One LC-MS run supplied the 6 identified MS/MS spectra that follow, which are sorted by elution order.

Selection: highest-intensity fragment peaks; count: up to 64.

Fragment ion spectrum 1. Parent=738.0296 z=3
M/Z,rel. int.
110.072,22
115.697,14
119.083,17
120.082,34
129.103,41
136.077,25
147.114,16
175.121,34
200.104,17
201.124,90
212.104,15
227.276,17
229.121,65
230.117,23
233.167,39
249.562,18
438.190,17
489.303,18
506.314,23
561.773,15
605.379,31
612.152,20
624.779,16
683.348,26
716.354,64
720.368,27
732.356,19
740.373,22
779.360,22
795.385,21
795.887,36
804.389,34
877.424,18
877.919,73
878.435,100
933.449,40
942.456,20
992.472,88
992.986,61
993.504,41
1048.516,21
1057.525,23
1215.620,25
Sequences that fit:
- VETQFQNGHYDKC[Carbamidomethyl]VFALR	0.90
Mods: carbamidomethylation on C13; Intensity explained: 53%; Bond coverage: 8 of 17; Organism: Homo sapiens
Peak labels: 110.072 is H immonium, 120.082 is F immonium, 136.077 is Y immonium, 175.121 is y_1, 201.124 is a_2, 212.104 is internal-TQ-H2O, 229.121 is b_2, 230.117 is internal-TQ, 506.314 is y_4, 605.379 is y_5, 683.348 is y_11++, 732.356 is p-NH3+++, 740.373 is y_12++, 795.385 is y_13-H2O++, 795.887 is y_13-NH3++, 804.389 is y_13++, 877.919 is y_14++, 933.449 is y_15-NH3++, 992.472 is y_16++, 1048.516 is y_17-NH3++

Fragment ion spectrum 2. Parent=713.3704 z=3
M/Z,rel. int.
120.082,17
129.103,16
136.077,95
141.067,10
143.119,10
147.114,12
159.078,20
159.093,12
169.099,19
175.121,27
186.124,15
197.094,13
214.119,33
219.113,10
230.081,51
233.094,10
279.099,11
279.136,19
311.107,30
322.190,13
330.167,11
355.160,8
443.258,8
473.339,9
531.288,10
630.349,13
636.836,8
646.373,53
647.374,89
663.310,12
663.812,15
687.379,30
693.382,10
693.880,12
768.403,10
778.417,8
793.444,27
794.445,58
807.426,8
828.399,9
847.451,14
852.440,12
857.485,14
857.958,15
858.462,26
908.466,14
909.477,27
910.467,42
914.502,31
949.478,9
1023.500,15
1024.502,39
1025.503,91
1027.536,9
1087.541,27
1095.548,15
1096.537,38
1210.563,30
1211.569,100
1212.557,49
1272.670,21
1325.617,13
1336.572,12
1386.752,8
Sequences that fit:
- YM[Oxidation]ITDIIGKDDGLGVENLR	0.99
Mods: oxidation on M2; Intensity explained: 26%; Bond coverage: 11 of 18; Organism: Homo sapiens
Peak labels: 136.077 is Y immonium, 175.121 is y_1, 311.107 is b_2, 330.167 is internal-ITD, 531.288 is y_4, 630.349 is y_5, 636.836 is y_12++, 687.379 is y_6, 693.382 is y_13++, 693.880 is y_13++ 13C, 807.426 is y_15++, 857.485 is y_8, 857.958 is y_16++, 858.462 is y_16++ 13C, 914.502 is y_17++, 1087.541 is y_10, 1272.670 is y_12

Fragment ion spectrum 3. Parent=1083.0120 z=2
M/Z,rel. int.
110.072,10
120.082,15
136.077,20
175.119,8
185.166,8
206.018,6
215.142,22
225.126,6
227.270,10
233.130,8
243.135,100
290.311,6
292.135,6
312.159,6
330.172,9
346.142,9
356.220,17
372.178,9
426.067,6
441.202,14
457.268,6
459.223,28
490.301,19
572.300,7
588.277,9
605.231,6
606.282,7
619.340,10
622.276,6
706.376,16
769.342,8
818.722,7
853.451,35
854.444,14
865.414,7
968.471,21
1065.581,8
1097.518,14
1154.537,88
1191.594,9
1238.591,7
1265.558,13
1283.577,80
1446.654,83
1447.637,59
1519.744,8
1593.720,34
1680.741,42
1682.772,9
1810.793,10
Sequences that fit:
- IEIESFYEGEDFSETLTR	0.90
Mods: none; Intensity explained: 68%; Bond coverage: 14 of 17; Organism: Homo sapiens
Peak labels: 120.082 is F immonium, 136.077 is Y immonium, 175.119 is y_1, 215.142 is a_2, 225.126 is b_2-H2O, 243.135 is b_2, 356.220 is b_3, 372.178 is internal-EIE, 490.301 is y_4, 572.300 is b_5, 619.340 is y_5, 706.376 is y_6, 853.451 is y_7, 968.471 is y_8, 1097.518 is y_9, 1154.537 is y_10, 1265.558 is y_11-H2O, 1283.577 is y_11, 1446.654 is y_12, 1593.720 is y_13, 1680.741 is y_14

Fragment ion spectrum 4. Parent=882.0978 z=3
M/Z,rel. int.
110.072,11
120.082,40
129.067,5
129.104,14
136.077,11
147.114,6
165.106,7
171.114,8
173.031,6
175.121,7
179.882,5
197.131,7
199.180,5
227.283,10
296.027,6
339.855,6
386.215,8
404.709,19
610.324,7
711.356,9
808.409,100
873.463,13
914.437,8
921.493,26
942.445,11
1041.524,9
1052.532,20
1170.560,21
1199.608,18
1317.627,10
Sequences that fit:
- [Gln->pyro-Glu]-QLKDNTC[Carbamidomethyl]VVEFQFMLPTSHPNR	0.90
Mods: cyclisation to pyroglutamate on the N-terminus and carbamidomethylation on C7; Intensity explained: 73%; Bond coverage: 11 of 21; Organism: Homo sapiens
Peak labels: 110.072 is H immonium, 120.082 is F immonium, 175.121 is y_1, 197.131 is a_2, 386.215 is y_3, 404.709 is y_7++, 711.356 is y_6, 808.409 is y_7, 921.493 is y_8, 942.445 is b_8, 1041.524 is b_9, 1052.532 is y_9, 1170.560 is b_10, 1199.608 is y_10, 1317.627 is b_11

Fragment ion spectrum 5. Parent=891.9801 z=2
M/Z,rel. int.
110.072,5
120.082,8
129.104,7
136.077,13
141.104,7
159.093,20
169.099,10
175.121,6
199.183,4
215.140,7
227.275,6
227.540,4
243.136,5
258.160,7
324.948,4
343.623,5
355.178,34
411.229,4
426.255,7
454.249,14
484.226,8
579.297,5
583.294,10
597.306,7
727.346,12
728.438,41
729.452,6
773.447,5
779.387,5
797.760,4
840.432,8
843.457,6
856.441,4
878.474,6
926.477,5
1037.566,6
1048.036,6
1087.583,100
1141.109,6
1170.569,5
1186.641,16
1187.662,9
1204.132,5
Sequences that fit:
- EIPAWVPFDPAAQITK	0.90
Mods: none; Intensity explained: 63%; Bond coverage: 6 of 15; Organism: Homo sapiens
Peak labels: 120.082 is F immonium, 129.104 is y_1-H2O, 141.104 is internal-PA-CO, 159.093 is W immonium, 169.099 is internal-PA, 215.140 is a_2, 243.136 is b_2, 355.178 is internal-PAW, 411.229 is b_4, 454.249 is internal-PAWV, 579.297 is b_5-H2O, 597.306 is b_5, 728.438 is y_7, 843.457 is y_8, 1087.583 is y_10, 1186.641 is y_11

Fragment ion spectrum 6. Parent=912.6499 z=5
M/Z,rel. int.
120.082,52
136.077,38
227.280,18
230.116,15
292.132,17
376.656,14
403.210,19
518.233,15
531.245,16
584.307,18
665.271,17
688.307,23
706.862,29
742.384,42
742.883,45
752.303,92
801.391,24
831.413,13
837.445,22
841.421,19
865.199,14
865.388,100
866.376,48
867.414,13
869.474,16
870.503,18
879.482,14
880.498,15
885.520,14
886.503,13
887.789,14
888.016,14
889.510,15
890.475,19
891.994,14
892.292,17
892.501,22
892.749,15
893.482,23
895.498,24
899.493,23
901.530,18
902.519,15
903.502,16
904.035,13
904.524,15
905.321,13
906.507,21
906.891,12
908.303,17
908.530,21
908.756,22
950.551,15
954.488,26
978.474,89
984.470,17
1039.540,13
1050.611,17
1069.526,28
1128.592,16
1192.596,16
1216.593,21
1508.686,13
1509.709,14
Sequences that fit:
- LDNLQQEIDFLTALYQAELSQM[Oxidation]QTQISETNVILSM[Oxidation]DNNR	0.90
Mods: oxidation on M22 and oxidation on M35; Intensity explained: 39%; Bond coverage: 10 of 38; Organism: Homo sapiens
Peak labels: 120.082 is F immonium, 136.077 is Y immonium, 376.656 is y_6++, 403.210 is y_3, 518.233 is y_4, 584.307 is b_5, 665.271 is y_5, 688.307 is y_6-CH4SO, 752.303 is y_6, 801.391 is y_7-CH4SO, 865.388 is y_7, 954.488 is b_8, 978.474 is y_8, 1069.526 is b_9, 1216.593 is b_10

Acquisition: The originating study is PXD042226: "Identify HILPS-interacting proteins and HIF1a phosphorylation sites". Sampled organism(s): Homo sapiens. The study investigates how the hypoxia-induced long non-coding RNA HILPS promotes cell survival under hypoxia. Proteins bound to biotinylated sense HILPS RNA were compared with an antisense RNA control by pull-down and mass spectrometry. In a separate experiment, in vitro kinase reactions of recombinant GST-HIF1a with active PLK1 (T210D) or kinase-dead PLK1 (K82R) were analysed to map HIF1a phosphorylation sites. Experimental condition: material: RNA pull-down eluate; treatment: bait: biotinylated antisense HILPS RNA (control). Protein digestion was performed with trypsin. Fragmentation: HCD; instrument: Q Exactive.